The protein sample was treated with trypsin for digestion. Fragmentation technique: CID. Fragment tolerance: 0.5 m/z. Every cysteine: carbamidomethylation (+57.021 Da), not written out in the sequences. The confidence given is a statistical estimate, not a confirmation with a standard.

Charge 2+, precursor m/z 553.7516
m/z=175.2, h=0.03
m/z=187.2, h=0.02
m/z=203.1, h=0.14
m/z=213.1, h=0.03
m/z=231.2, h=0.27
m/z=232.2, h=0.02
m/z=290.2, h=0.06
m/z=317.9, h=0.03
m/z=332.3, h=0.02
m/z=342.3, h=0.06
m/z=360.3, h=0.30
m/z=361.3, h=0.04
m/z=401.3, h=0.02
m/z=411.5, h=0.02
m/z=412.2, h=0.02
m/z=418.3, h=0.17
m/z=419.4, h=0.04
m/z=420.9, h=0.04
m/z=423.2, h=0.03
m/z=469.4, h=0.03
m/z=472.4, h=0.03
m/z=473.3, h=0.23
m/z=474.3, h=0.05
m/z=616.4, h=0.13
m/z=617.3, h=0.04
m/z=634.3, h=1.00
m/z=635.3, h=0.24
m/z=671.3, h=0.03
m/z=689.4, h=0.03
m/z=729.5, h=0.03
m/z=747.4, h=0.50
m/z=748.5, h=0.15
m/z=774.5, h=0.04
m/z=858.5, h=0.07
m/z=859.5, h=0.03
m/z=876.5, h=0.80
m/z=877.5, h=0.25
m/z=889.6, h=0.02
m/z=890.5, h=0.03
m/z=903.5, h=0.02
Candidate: TEELSEQDR
Conf.: 99%
Modified residues: none
Chemical formula: C43H71N13O21
Precursor mass error: -0.1 ppm
Explained intensity: 92%
Taxon: Bdellovibrio bacteriovorus
Order not fixed by the main ion series: T1-E2, S5-E6
Fragment matches: y1 = 175.2 | a2 = 203.1 | b2-H2O = 213.1 | b2 = 231.2 | y2 = 290.2 | y5^2 = 317.9 | a3 = 332.3 | b3-H2O = 342.3 | b3 = 360.3 | b3 M+1 = 361.3 | y3-NH3 = 401.3 | y3 = 418.3 | y3 M+1 = 419.4 | b4 = 473.3 | b4 M+1 = 474.3 | y5-H2O = 616.4 | y5 = 634.3 | y5 M+1 = 635.3 | b6-H2O = 671.3 | b6 = 689.4 | y6-H2O = 729.5 | y6 = 747.4 | y6 M+1 = 748.5 | y7-H2O = 858.5 | y7 = 876.5 | y7 M+1 = 877.5